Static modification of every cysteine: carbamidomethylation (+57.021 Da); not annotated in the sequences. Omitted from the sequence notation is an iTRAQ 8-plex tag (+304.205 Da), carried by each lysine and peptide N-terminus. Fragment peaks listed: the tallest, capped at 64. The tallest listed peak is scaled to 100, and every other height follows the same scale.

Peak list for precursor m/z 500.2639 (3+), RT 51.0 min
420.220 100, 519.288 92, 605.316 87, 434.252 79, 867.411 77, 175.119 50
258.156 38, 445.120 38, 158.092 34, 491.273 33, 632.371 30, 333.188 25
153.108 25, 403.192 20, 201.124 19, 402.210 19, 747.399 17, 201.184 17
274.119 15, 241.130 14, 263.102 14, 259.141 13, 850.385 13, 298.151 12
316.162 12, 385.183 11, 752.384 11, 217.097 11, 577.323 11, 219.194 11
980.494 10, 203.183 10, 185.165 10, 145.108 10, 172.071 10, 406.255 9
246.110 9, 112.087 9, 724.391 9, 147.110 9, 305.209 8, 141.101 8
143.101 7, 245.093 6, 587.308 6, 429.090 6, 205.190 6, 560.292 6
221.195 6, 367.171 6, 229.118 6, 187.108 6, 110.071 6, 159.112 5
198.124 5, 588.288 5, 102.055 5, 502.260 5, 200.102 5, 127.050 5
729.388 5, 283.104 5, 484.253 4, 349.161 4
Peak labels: 175.12 y1 +R; 333.19 y3 +GT; 420.22 y4 +S; 519.29 y5 +V; 632.37 y6 +I; 747.40 y7 +D; 434.25 b1 +E; 491.27 b2 +G; 605.32 b3 +N; 752.38 b4 +F; 867.41 b5 +D; 980.49 b6 +I; 158.09 y1-NH3; 258.16 y2-H2O; 259.14 y2-NH3; 316.16 y3-NH3; 402.21 y4-H2O; 403.19 y4-NH3; 502.26 y5-NH3; 729.39 y7-H2O; 587.31 b3-H2O; 588.29 b3-NH3; 850.39 b5-NH3; 406.26 a1; 577.32 a3; 724.39 a4; 159.11 internal VS-CO; 172.07 internal GN; 187.11 internal VS; 201.12 internal DI-CO; 229.12 internal DI; 246.11 internal SGT; 263.10 internal FD; 102.06 Imm-E; 112.09 Imm-R-NH3; 305.21 cleaved tag
Peptide candidates: {"EGNFDIVSGTR": 0.99}
PTMs: only the fixed ones | Formula: C57[13C]7H103N18[15N]O22 | Precursor error: -2.1 ppm | Intensity explained: 76% | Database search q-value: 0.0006 | Observed mass: 1497.770 Da | Order not shown by the fragments: G9-T10

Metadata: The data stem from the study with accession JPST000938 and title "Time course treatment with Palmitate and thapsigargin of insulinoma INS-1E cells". Species sampled: Rattus rattus. Sample details: material: INS-1E insulinoma cells; strain: INS-1E. The protease here was trypsin. Peptides were fragmented with HCD and the spectra were recorded on LTQ Orbitrap Velos.